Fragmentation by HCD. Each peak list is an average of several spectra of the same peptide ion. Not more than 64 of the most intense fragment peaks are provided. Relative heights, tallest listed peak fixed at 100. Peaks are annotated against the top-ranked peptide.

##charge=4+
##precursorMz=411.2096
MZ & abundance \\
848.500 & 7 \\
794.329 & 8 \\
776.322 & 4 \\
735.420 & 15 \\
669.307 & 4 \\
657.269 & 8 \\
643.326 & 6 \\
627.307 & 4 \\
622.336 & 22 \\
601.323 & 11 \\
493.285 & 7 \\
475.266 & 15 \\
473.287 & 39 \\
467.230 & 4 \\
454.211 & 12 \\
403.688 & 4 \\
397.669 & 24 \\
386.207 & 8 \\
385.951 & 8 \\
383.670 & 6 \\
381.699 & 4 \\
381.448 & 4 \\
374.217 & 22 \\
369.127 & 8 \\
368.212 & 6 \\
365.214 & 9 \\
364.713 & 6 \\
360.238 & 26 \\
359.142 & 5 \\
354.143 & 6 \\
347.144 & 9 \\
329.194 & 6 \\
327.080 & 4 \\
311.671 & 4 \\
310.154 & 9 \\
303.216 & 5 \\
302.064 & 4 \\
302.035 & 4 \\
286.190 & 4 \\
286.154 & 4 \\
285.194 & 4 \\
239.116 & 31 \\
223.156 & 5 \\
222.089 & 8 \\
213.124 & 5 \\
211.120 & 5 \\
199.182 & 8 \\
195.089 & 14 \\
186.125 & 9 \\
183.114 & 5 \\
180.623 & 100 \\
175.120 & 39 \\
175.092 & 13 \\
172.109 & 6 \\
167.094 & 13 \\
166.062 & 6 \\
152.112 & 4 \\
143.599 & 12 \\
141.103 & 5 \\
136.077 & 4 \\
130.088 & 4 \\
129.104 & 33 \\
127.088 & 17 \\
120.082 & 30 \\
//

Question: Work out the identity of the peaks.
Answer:
175.12: y(1)
303.22: y(2)
152.11: y(2)²⁺
360.24: y(3)
180.62: y(3)²⁺
475.27: y(4)
622.34: y(5)
311.67: y(5)²⁺
735.42: y(6)
368.21: y(6)²⁺
848.50: y(7)
493.29: y(8)²⁺
329.19: y(8)³⁺
601.32: y(10)²⁺
385.95: y(13)⁴⁺
239.12: b(2)
310.15: b(3)
657.27: b(6)
794.33: b(7)
397.67: b(7)²⁺
454.21: b(8)²⁺
286.19: y(2)-NH3
143.60: y(2)-NH3²⁺
172.11: y(3)-NH3²⁺
776.32: b(7)-H2O
211.12: a(2)
186.13: GK internal
354.14: TDH internal
467.23: TDHI internal
120.08: imm. F
386.21: y(13)⁴⁺ 13C

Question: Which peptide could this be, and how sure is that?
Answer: THAMTDHIIFDGKR
Conf.: 0.99
Could also be: none close